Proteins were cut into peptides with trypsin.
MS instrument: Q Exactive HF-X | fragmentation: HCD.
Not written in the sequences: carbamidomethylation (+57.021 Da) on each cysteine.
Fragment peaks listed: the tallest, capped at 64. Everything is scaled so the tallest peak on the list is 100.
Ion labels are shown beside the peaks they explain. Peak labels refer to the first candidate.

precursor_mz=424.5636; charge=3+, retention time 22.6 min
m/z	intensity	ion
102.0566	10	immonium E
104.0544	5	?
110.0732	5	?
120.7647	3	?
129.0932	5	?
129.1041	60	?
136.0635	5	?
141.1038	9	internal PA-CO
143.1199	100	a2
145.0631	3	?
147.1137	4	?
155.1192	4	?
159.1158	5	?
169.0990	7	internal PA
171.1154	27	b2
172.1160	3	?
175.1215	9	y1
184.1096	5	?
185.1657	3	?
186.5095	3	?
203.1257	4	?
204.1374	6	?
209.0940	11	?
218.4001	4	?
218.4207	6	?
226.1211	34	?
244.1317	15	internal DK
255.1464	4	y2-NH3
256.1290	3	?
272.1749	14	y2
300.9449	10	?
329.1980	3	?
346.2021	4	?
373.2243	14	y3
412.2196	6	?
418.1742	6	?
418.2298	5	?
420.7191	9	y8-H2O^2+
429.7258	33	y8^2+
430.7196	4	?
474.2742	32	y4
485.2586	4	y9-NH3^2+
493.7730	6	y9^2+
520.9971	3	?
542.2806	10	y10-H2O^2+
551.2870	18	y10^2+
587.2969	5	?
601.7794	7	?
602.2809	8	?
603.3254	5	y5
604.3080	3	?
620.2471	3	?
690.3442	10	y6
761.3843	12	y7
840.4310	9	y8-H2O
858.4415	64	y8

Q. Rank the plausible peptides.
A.
1. AVDKPASETTPR (99%)

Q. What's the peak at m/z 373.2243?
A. At m/z 373.2243: y3, corresponding to the last 3 residues (TPR), charge 1+.